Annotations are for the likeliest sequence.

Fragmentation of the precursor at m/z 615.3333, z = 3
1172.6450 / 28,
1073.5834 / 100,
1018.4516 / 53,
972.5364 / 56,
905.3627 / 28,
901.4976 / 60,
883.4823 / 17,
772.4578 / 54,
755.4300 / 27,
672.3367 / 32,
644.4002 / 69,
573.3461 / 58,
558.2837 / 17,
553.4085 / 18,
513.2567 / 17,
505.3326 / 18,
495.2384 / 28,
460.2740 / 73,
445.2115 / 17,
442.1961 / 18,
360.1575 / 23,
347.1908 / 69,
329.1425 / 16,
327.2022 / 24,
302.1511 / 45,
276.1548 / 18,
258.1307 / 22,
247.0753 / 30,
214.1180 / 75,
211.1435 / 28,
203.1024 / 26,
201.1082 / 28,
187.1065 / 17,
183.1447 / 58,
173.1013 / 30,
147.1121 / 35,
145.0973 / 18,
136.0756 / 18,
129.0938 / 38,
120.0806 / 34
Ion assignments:
147.1121  y1
276.1548  y2
347.1908  y3
460.2740  y4
644.4002  y6
772.4578  y7
901.4976  y8
972.5364  y9
1073.5834  y10
1172.6450  y11
214.1180  b3
327.2022  b4
672.3367  b7
755.4300  y7-NH3
883.4823  y8-H2O
247.0753  internal MD
329.1425  internal AEQ
360.1575  internal IMD
445.2115  internal MDVV
Candidate: GGVIMDVVTAEQAIIAEK (prob. 0.99)
Modified residues: none | Elemental formula: C80H138N20O27S | Calculated mass: 1842.9761 Da | Precursor neutral mass: 1842.978 Da

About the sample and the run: The digest was prepared with trypsin.